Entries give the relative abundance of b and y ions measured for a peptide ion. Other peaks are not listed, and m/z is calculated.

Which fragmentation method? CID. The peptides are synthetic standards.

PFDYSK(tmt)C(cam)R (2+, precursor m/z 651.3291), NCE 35
245.13 (rel. 1.0) "b2"
360.16 (rel. 5.0) "b3"
390.22 (rel. 2.0) "y4++"
471.76 (rel. 100.0) "y5++"
484.26 (rel. 1.0) "b6++"
523.22 (rel. 4.0) "b4"
529.27 (rel. 7.0) "y6++"
564.27 (rel. 4.0) "b7++"
602.80 (rel. 14.0) "y7++"
610.25 (rel. 6.0) "b5"
692.41 (rel. 2.0) "y3"
779.44 (rel. 4.0) "y4"
942.50 (rel. 3.0) "y5"
967.51 (rel. 2.0) "b6"
1057.53 (rel. 4.0) "y6"
1127.54 (rel. 4.0) "b7"

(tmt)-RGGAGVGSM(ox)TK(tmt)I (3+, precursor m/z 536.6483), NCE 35
436.25 (rel. 40.0) "b8++"
489.36 (rel. 60.0) "y2"
500.31 (rel. 20.0) "b3"
509.77 (rel. 100.0) "b9++"
519.30 (rel. 40.0) "y8++"
590.41 (rel. 60.0) "y3"
727.44 (rel. 40.0) "b6"

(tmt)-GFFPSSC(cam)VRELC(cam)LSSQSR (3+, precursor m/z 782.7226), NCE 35
239.12 (rel. 1.4) "y4++"
262.15 (rel. 1.4) "y2"
287.19 (rel. 13.9) "b1"
390.21 (rel. 4.2) "y3"
419.20 (rel. 2.8) "y7++"
434.26 (rel. 30.6) "b2"
475.74 (rel. 2.8) "y8++"
477.24 (rel. 15.3) "y4"
564.27 (rel. 31.9) "y5"
581.33 (rel. 81.9) "b3"
618.31 (rel. 9.7) "y10++"
634.33 (rel. 36.1) "b9++"
667.85 (rel. 22.2) "y11++"
677.36 (rel. 29.2) "y6"
678.38 (rel. 20.8) "b4"
698.85 (rel. 25.0) "b10++"
747.86 (rel. 19.4) "y12++"
755.39 (rel. 63.9) "b11++"
765.41 (rel. 34.7) "b5"
791.38 (rel. 5.6) "y13++"
834.89 (rel. 18.1) "y14++"
835.41 (rel. 70.8) "b12++"
837.39 (rel. 55.6) "y7"
852.45 (rel. 18.1) "b6"
883.42 (rel. 100.0) "y15++"
891.95 (rel. 44.4) "b13++"
935.46 (rel. 54.2) "b14++"
950.47 (rel. 48.6) "y8"
956.95 (rel. 65.3) "y16++"
978.98 (rel. 18.1) "b15++"
1012.48 (rel. 20.8) "b7"
1030.49 (rel. 40.3) "y17++"
1043.01 (rel. 48.6) "b16++"
1079.52 (rel. 47.2) "y9"
1086.52 (rel. 80.6) "b17++"
1111.54 (rel. 12.5) "b8"
1235.62 (rel. 1.4) "y10"
1334.68 (rel. 2.8) "y11"